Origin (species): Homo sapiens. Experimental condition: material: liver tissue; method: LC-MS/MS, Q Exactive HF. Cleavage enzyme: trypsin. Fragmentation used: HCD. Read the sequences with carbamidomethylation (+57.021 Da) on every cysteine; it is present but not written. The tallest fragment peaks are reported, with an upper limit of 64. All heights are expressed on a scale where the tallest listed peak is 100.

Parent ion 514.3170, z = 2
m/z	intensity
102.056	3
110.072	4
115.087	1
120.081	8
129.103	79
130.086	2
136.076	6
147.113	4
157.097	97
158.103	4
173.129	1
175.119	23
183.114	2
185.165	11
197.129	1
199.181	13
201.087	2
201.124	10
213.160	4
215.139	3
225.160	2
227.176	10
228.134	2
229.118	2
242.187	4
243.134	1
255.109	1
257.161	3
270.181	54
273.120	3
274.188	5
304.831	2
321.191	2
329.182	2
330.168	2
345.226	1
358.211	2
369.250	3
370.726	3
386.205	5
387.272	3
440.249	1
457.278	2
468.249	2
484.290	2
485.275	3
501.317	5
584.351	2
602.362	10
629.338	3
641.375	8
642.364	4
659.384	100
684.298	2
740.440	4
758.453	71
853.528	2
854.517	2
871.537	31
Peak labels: 129.10 [a1]; 157.10 [b1]; 158.10 [b1 M+1]; 175.12 [y1]; 185.17 [int(LV-CO)]; 213.16 [int(LV)]; 228.13 [int(NL)]; 242.19 [a2]; 255.11 [int(GTN-H2O)]; 257.16 [y2-NH3]; 270.18 [b2]; 273.12 [int(GTN)]; 274.19 [y2]; 321.19 [y6-H2O++]; 329.18 [int(TNL)]; 369.25 [b3]; 370.73 [y7-H2O++]; 386.21 [int(GTNL)]; 387.27 [y3]; 484.29 [y4-NH3]; 501.32 [y4]; 584.35 [y5-H2O]; 602.36 [y5]; 641.38 [y6-H2O]; 642.36 [y6-NH3]; 659.38 [y6]; 740.44 [y7-H2O]; 758.45 [y7]; 854.52 [y8-NH3]; 871.54 [y8]
Peptide matches:
#1 [Carbamyl]-ILVGTNLVR: 99%
Modifications: carbamylation on the N-terminus | Error: +0.8 ppm | Protein: Vacuolar protein sorting-associated protein 35 (VPS35, Q96QK1) | Position in protein: 218-226 | Organism: Homo sapiens | Neutral mass: 1026.619 Da | Order taken from the database: none